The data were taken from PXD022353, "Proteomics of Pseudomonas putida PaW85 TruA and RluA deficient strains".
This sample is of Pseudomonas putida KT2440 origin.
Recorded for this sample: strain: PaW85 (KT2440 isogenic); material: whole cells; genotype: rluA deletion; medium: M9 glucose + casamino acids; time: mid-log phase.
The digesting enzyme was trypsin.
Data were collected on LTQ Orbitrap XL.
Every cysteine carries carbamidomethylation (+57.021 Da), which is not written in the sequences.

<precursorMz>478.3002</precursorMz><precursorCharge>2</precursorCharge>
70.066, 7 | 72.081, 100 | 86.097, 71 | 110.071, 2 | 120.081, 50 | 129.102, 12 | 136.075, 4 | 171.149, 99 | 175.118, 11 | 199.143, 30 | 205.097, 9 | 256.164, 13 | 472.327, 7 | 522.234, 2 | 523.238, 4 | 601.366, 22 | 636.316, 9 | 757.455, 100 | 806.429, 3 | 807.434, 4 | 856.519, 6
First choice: VVGVEALLR
Est. probability: 0.70
Competing matches: VVGVEALIR, probability 0.30
I/L variants: identical fragment masses.
Measured neutral mass: 954.586 Da
Peak assignments under the best match:
72.081 imm. V
86.097 imm. L/I
171.149 a2+
175.118 y1+
199.143 b2+
256.164 b3+
472.327 y4+
601.366 y5+
757.455 y7+
856.519 y8+